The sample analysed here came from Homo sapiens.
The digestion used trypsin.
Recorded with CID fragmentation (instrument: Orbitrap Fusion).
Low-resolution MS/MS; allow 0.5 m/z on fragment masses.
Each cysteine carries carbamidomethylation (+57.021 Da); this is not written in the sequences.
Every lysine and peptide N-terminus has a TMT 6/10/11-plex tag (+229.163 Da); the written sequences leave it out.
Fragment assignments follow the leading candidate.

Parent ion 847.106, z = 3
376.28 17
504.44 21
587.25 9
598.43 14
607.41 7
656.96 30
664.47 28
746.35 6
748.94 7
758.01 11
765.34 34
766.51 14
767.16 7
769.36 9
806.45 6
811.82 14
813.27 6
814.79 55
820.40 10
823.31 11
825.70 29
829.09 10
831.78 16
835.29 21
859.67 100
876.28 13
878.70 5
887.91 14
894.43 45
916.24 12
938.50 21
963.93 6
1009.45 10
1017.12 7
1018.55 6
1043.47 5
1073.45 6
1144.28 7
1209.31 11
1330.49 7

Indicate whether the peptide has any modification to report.
No, none.

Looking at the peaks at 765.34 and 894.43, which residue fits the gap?
The gap equals 129.09 and corresponds to glutamate (E), which has a residue mass of 129.04.

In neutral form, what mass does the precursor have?
In daltons, 2538.296, from (m/z − 1.00728) × 3.

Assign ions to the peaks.
y1+ (376.28); y3+ (664.47); y4+ (765.34); y5+ (894.43); y11++ (748.94); b5+ (746.35); b6+ (859.67); b8+ (1043.47); b11+ (1330.49); b13++ (767.16); b14++ (823.31); b15++ (887.91); b17++ (1018.55); b10-H2O++ (607.41); b11-H2O++ (656.96); b13-H2O++ (758.01); b14-H2O++ (814.79); b17-H2O++ (1009.45); b18-H2O++ (1073.45); y2+ or y6++ (504.44); b16++ or b7-H2O+ (938.50); y4+ isotope (766.51)

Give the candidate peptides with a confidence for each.
VQSDSLPSTSVDSLETCQK (0.99)

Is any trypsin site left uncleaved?
Zero.

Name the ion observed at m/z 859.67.
m/z 859.67: b6+, the first 6 residues (VQSDSL), charge 1+.